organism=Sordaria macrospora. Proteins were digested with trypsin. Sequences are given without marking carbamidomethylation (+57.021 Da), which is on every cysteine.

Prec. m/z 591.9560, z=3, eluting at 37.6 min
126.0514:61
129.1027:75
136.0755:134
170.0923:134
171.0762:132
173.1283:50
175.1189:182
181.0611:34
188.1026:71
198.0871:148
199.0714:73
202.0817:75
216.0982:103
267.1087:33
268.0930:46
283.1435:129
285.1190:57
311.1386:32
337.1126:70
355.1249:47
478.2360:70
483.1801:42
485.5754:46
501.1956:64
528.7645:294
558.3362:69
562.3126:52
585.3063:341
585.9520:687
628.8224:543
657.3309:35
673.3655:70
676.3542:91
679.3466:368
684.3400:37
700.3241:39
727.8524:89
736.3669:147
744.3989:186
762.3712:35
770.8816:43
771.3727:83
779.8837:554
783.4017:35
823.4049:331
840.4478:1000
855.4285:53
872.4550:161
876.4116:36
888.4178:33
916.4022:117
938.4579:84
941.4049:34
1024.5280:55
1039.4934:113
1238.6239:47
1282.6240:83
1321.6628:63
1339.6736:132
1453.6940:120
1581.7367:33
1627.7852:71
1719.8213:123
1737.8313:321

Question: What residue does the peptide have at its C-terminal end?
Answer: It is arginine (R).

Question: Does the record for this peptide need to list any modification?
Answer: No.

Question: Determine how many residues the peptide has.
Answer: The peptide is 15 residues long.

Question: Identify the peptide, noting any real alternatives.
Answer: QSSNTSLTDFNTFRR
Est. probability: 0.99
Alternative assignments: -

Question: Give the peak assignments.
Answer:
175.12	y1+
188.10	a2+
198.09	b2-H2O+
199.07	b2-NH3+
202.08	int(SN)
216.10	b2+
285.12	b3-H2O+
478.24	y7++
501.20	b5-NH3+
528.76	y8++
562.31	y4-NH3+
585.31	y9++
585.95	prec-H2O+++
628.82	y10++
676.35	y5-NH3+
679.35	y11++
700.32	b7-H2O+
727.85	y12-NH3++
736.37	y12++
770.88	y13-H2O++
771.37	y13-NH3++
779.88	y13++
823.40	y14++
840.45	y6+
916.40	b9-H2O+
1039.49	y8-NH3+
1238.62	y10-H2O+
1339.67	y11-H2O+
1581.74	b14-H2O+
1627.79	y14-H2O+
Likely co-fragmented peptide: FYQADGNVLR (2+, m/z 591.80): b2+ 311.14, y5+ 558.34, y6+ 673.37, y7+ 744.40, y8+ 872.46